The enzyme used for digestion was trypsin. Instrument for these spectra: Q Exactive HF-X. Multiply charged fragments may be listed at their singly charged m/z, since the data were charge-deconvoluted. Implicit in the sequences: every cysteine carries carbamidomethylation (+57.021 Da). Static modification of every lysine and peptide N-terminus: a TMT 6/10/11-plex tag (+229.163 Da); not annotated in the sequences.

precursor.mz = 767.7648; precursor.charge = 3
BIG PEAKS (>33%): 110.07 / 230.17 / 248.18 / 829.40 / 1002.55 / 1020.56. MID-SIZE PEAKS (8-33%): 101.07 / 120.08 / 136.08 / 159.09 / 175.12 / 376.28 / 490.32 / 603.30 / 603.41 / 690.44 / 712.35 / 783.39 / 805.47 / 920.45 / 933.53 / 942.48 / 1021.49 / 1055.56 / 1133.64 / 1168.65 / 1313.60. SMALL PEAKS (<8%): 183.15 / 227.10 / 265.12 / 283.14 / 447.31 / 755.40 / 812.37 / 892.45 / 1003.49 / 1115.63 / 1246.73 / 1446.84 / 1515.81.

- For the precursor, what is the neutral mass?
  Applying (m/z − 1.00728) × 3 yields 2300.273 Da.

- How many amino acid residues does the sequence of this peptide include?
  It has 17 residues.

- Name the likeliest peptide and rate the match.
  FLLSDQSLLLLPEYHQR (confident)

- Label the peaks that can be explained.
  101.07 (immonium Q), 110.07 (immonium H), 120.08 (immonium F), 136.08 (immonium Y), 175.12 (y1+), 227.10 (internal-PE), 230.17 (whole tag), 490.32 (b2+), 603.30 (y4+), 603.41 (b3+), 690.44 (b4+), 805.47 (b5+), 812.37 (y6-NH3+), 829.40 (y6+), 933.53 (b6+), 942.48 (y7+), 1002.55 (b7-H2O+), 1020.56 (b7+), 1055.56 (y8+), 1115.63 (b8-H2O+), 1133.64 (b8+), 1168.65 (y9+), 1246.73 (b9+)